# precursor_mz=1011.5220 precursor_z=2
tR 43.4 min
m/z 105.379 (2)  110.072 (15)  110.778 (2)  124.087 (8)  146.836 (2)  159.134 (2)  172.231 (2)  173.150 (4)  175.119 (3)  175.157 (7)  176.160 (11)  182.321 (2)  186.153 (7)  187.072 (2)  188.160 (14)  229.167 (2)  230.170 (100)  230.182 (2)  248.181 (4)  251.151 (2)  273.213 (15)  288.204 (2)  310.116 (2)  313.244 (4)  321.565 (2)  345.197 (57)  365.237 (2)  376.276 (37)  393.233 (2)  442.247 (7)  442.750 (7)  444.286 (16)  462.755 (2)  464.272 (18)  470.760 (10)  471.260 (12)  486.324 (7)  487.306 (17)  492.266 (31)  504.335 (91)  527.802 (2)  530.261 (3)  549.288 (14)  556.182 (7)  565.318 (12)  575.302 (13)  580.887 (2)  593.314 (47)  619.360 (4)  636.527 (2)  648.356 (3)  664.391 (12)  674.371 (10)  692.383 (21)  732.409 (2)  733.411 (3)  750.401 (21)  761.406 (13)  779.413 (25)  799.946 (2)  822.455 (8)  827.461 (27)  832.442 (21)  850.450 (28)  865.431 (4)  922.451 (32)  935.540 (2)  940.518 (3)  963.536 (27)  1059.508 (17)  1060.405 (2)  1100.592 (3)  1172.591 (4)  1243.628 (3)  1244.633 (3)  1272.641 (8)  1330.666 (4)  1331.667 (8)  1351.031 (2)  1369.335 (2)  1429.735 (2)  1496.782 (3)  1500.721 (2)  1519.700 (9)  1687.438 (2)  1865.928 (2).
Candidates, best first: {"[+229.1629]-DFTVSALHGDMDQK[+229.1629]": "very high"}
Modified residues: a TMT 6/10/11-plex tag on the N-terminus and a TMT 6/10/11-plex tag on K14 | Theoretical neutral mass: 2021.0294 Da | Error: +0.0 ppm | Bonds covered: 13 of 13 | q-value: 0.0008 | Organism: Mus musculus | Precursor neutral mass: 2021.029 Da
Fragment matches: 230.170 (whole tag); 504.335 (y2); 345.197 (b1); 593.314 (b3); 376.276 (y1); 922.451 (y6); 492.266 (b2); 850.450 (b6); 963.536 (b7); 779.413 (b5); 692.383 (b4); 832.442 (b6-18); 750.401 (y4); 464.272 (a2); 1059.508 (y7); 487.306 (y2-17); 110.072 (imm(H)); 575.302 (b3-18); 761.406 (b5-18); 664.391 (a4); 565.318 (a3); 674.371 (b4-18); 1272.641 (b10); 822.455 (a6); 486.324 (y2-18); 1172.591 (y8); 1330.666 (y10); 865.431 (y5); 619.360 (y3); 530.261 (y7^2+); 1100.592 (b8); 1244.633 (y9 isotope); 1243.628 (y9); 310.116 (internal HGD); 935.540 (a7); 1429.735 (y11); 251.151 (internal LH)

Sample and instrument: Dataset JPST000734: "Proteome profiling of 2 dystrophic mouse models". The sample is from Mus musculus. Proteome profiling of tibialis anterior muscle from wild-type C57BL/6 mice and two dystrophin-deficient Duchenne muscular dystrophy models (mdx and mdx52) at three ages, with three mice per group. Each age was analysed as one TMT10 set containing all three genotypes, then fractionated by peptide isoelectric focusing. Experimental condition: strain: C57BL/6 background; material: tibialis anterior muscle; health: mixed: healthy and Duchenne muscular dystrophy models; time: 16 weeks of age; multiplexed genotypes: wild type, mdx, mdx52 (3 mice each); fraction: IEF fraction 36. Proteins were digested with trypsin. Instrument: Q Exactive; fragmentation: HCD.